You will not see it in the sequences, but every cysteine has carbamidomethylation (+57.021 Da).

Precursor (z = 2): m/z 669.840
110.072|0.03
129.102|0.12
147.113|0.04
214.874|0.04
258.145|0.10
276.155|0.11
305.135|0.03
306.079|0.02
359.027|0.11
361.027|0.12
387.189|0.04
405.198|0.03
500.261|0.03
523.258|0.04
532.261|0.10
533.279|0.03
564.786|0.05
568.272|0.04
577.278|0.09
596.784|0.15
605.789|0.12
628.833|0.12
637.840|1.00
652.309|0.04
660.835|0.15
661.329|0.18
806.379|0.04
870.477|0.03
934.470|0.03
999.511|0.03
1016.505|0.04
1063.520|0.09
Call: RSSIM(ox)SQKEEK [very likely, 90%]
Elemental formula: C53H95N17O21S
Bonds covered: 4 of 10
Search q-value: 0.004
Order taken from the database: R1-Q7
Fragment matches: y1-H2O = 129.102; y1 = 147.113; y2-H2O = 258.145; y2 = 276.155; y3-H2O = 387.189; y3 = 405.198; b9-H2O++ = 523.258; b9++ = 532.261; b10++ = 596.784; precursor-CH4SO++ = 637.840; precursor-H2O++ = 660.835; precursor-NH3++ = 661.329; b7 = 806.379; b8-CH4SO = 870.477; b8 = 934.470; b9 = 1063.520

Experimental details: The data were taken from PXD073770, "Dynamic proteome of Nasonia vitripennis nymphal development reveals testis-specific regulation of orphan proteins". The sample originates from Nasonia vitripennis. The proteins had been digested by trypsin. The instrument used was Q Exactive HF.